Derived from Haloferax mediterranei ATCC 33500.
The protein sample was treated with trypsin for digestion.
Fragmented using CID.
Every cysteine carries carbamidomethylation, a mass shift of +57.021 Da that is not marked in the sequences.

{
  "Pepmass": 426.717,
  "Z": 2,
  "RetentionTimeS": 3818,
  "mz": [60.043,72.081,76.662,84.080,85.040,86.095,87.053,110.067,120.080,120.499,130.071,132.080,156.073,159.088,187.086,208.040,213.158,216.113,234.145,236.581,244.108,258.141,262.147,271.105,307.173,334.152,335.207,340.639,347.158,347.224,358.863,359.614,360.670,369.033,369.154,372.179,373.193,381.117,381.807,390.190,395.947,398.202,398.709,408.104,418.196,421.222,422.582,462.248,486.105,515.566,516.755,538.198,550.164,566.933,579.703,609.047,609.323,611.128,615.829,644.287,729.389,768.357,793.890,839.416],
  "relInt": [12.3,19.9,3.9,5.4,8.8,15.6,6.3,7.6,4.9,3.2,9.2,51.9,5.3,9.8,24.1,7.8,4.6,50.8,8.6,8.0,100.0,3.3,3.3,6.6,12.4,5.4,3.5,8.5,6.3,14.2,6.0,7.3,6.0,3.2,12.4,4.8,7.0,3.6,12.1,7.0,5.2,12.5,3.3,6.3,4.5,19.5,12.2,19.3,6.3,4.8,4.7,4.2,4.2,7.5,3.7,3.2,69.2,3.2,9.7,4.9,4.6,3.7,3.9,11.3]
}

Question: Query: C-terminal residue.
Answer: K = lysine.

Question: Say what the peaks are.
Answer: y2 (234.145) | y3 (347.224) | y4 (462.248) | y5 (609.323) | y6++ (398.202) | b2 (244.108) | a2 (216.113) | precursor-NH3++ (418.196) | int WF (334.152) | imm(S) (60.043) | imm(K-NH3) (84.080) | imm(L/I) (86.095) | imm(F) (120.080)

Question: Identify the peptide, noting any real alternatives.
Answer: GWFDISK
Confidence: 98%
Alternatives: none in contention

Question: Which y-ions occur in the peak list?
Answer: y2, y3, y4, y5 and y6.

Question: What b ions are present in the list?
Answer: b2.

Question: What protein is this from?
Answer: Sulfatase N-terminal domain-containing protein (C439_12554, M0IST6), residues 114 to 120; the same sequence is also encoded elsewhere (other genes: 1).

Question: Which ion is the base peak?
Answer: Ion: b2. m/z: 244.108. Corresponds to the first 2 residues (GW), charge 1+.